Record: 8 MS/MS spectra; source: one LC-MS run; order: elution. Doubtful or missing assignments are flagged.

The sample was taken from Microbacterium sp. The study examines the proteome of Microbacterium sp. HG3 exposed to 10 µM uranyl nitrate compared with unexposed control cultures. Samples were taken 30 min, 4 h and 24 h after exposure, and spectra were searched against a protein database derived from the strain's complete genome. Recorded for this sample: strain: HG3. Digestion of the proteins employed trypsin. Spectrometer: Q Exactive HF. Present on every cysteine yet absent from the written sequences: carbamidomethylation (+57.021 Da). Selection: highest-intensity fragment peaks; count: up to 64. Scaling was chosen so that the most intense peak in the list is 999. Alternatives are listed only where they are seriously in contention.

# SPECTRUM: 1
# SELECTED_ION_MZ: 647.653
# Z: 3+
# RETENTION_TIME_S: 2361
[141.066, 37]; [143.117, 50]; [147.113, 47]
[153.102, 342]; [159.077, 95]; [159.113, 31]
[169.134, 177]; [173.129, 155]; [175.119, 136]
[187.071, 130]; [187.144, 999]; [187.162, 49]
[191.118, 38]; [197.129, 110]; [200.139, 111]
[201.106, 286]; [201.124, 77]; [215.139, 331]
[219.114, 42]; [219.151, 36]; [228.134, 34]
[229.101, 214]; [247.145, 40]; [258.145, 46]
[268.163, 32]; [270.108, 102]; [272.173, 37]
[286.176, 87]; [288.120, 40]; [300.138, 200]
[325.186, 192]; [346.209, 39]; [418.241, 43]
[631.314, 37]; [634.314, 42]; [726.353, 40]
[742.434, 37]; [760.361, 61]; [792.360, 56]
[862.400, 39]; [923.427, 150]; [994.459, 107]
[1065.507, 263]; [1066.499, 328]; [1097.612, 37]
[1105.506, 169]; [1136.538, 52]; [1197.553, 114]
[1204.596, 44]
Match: GETLSVAFAGPGQHQDAGAK, 90%
Elemental formula: C83H129N25O29 | Bonds covered: 8 of 19
Matched peaks: 147.113 y1 | 346.209 y4 | 726.353 y7 | 1065.507 y11 | 1136.538 y12 | 187.071 b2 | 288.120 b3 | 862.400 b18(2+) | 200.139 y2-H2O | 201.124 y2-NH3 | 258.145 y3-NH3 | 270.108 b3-H2O | 159.077 a2

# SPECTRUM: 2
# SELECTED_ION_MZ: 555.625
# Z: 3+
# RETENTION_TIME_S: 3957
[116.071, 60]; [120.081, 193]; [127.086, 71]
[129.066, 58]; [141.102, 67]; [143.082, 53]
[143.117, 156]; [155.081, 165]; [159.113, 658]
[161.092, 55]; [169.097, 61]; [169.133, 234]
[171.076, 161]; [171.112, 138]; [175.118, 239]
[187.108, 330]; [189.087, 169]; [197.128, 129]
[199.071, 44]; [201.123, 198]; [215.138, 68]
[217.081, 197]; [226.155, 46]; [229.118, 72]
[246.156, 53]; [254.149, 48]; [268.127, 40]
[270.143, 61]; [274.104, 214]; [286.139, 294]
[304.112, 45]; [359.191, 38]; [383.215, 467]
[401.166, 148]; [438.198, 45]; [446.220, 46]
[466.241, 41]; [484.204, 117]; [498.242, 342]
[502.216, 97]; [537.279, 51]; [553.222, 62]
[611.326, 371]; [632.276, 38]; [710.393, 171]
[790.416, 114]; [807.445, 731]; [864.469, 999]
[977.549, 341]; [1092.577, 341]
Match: VSTDGLDLGPVLDHAR, 99%
Elemental formula: C71H117N21O25 | Bonds covered: 11 of 15
Matched peaks: 175.118 y1 | 246.156 y2 | 383.215 y3 | 498.242 y4 | 611.326 y5 | 710.393 y6 | 807.445 y7 | 864.469 y8 | 977.549 y9 | 1092.577 y10 | 187.108 b2 | 790.416 y7-NH3 | 169.097 b2-H2O | 270.143 b3-H2O | 159.113 a2 | 127.086 int GP-CO | 143.117 int GL-CO | 155.081 int GP | 161.092 int ST-CO | 169.133 int PV-CO | 171.076 int ST-H2O | 171.112 int GL | 189.087 int ST | 197.128 int PV | 199.071 int TD-H2O | 201.123 int LD-CO | 217.081 int TD | 229.118 int LD | 254.149 int GPV | 274.104 int TDG | 286.139 int DGL | 304.112 int STD | 401.166 int DGLD

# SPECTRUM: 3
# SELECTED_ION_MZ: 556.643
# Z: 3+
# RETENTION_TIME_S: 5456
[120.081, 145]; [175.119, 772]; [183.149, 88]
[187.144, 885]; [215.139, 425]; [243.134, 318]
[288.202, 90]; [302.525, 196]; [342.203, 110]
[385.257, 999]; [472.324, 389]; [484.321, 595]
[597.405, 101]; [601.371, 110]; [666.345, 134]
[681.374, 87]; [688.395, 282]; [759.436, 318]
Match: TILELEEENIVPLR, 90%
Elemental formula: C74H126N18O25 | Bonds covered: 6 of 13
Matched peaks: 175.119 y1 | 288.202 y2 | 385.257 y3 | 484.321 y4 | 597.405 y5 | 215.139 b2 | 681.374 b6-H2O | 187.144 a2 | 243.134 int LE
Probable co-eluting peptide: APSPELALEASEAIIR [z=3] - 472.324 y4 | 666.345 b7 | 688.395 y6 | 759.436 y7

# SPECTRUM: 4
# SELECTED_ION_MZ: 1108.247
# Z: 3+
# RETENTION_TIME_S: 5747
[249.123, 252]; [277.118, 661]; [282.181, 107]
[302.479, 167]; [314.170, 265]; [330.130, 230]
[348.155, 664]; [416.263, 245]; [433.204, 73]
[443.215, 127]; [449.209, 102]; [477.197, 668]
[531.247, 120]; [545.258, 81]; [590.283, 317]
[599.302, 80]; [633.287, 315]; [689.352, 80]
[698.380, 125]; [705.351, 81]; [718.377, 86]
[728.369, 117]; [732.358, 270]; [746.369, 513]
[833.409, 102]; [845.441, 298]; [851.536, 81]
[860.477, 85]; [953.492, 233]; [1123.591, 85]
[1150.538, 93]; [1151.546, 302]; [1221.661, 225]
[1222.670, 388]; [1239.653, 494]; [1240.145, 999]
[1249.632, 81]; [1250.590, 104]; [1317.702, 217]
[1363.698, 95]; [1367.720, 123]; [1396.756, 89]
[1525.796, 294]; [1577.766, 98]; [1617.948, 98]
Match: FEAEIVGVPVGSGEVLVDEGPRPETTLEGLAR, 90%
Elemental formula: C146H236N38O50 | Bonds covered: 11 of 31
Matched peaks: 416.263 y4 | 860.477 y8 | 1396.756 y13 | 1525.796 y14 | 1239.653 y24(2+) | 1317.702 y26(2+) | 277.118 b2 | 348.155 b3 | 477.197 b4 | 590.283 b5 | 689.352 b6 | 746.369 b7 | 845.441 b8 | 728.369 b7-H2O | 249.123 a2 | 718.377 a7 | 314.170 int AEI | 330.130 int EAE | 443.215 int EAEI | 1240.145 y24(2+) 13C

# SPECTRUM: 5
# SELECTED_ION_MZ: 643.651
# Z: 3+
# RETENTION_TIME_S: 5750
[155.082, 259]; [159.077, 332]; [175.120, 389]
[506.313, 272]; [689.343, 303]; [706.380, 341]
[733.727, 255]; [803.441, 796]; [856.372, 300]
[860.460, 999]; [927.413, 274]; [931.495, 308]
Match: SADDPDALAAAAGPAEAFLR, 90%
Elemental formula: C83H129N23O30 | Bonds covered: 9 of 19
Matched peaks: 175.120 y1 | 506.313 y4 | 706.380 y6 | 803.441 y7 | 860.460 y8 | 931.495 y9 | 159.077 b2 | 856.372 b9 | 927.413 b10 | 155.082 int GP

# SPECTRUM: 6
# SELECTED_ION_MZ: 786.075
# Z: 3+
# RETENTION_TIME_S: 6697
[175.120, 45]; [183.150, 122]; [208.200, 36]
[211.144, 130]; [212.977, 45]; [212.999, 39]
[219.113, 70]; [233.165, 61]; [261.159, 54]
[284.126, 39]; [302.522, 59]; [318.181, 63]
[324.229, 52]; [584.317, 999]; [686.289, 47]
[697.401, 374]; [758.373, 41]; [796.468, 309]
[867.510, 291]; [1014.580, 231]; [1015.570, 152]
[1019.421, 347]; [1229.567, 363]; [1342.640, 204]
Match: DSFAAHGFGEPLLFAVLPSAGPR, 90%
Elemental formula: C110H162N28O30 | Bonds covered: 9 of 22
Matched peaks: 175.120 y1 | 584.317 y6 | 697.401 y7 | 796.468 y8 | 867.510 y9 | 1014.580 y10 | 686.289 b7 | 1019.421 b10 | 1229.567 b12 | 1342.640 b13 | 183.150 int PL-CO | 211.144 int PL | 219.113 int FA | 233.165 int LF-CO | 261.159 int LF | 284.126 int GEP | 318.181 int FAV | 324.229 int PLL

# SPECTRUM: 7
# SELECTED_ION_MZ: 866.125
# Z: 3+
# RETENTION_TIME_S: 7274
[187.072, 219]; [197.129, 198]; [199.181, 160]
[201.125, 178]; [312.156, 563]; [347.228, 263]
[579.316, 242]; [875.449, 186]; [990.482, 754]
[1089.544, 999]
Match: TVPVDPAVAASWLTVVDDDGQLSIK, 60%; or anything else, 40%
Matched peaks: 347.228 y3 | 875.449 y8 | 990.482 y9 | 1089.544 y10 | 201.125 b2 | 197.129 int VP | 312.156 int PVD | 579.316 int PVDPAV

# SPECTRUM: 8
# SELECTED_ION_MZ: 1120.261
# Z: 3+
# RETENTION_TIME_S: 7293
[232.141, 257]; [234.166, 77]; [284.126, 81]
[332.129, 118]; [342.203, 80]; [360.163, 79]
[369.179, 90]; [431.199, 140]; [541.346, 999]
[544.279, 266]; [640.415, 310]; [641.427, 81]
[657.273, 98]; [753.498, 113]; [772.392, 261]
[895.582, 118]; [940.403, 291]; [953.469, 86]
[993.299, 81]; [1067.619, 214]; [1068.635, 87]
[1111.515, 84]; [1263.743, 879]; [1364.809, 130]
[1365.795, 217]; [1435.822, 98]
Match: AMEVLIDLPGASTENPADVATPVGDAALVPLVGR, 90%
Elemental formula: C147H244N38O49S | Bonds covered: 13 of 33
Matched peaks: 232.141 y2 | 541.346 y5 | 640.415 y6 | 753.498 y7 | 895.582 y9 | 1067.619 y11 | 1263.743 y13 | 1364.809 y14 | 1435.822 y15 | 332.129 b3 | 431.199 b4 | 544.279 b5 | 772.392 b7 | 284.126 int PAD | 342.203 int EVL | 369.179 int PVGD